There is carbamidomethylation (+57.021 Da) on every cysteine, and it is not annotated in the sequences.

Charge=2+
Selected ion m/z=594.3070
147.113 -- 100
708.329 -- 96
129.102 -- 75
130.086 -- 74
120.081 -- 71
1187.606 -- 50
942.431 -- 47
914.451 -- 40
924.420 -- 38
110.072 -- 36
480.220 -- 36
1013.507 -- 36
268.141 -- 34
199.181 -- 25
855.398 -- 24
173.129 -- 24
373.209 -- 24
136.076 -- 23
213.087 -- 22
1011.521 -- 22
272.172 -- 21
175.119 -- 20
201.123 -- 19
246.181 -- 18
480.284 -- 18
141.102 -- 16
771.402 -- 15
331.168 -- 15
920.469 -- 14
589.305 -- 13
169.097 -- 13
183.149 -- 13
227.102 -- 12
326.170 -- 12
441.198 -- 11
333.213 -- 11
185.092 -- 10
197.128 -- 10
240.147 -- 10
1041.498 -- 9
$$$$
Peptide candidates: {"(-17.03)-QRPDIDFSVK": 0.99}
Modifications: cyclisation to pyroglutamate on the N-terminus
Explained intensity: 69%
Bond coverage: 6 of 9
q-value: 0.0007
Neutral mass: 1186.599 Da
Annotated peaks:
- y(1)+, 147.11
- y(2)+, 246.18
- y(3)+, 333.21
- y(4)+, 480.28
- y(8)+, 920.47
- b(2)+, 268.14
- b(4)+, 480.22
- b(6)+, 708.33
- b(7)+, 855.40
- b(8)+, 942.43
- b(9)+, 1041.50
- y(1)-H2O+, 129.10
- y(1)-NH3+, 130.09
- b(8)-H2O+, 924.42
- a(2)+, 240.15
- a(9)+, 1013.51
- p+, 1187.61
- internal PD-CO, 185.09
- internal PD, 213.09
- internal PDI, 326.17
- internal PDID, 441.20
- immonium F, 120.08

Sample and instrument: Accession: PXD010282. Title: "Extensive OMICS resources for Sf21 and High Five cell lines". The study's record names Spodoptera frugiperda and Trichoplusia ni. The sample: strain: Sf21; material: cells; extract: tryptic peptides, high pH reversed-phase prefractionated; method: MaxQuant Andromeda peak list, HCD FTMS. The digesting enzyme was trypsin. Peaks come from MaxQuant's processed lists, in which most multiply charged fragments are given as 1+.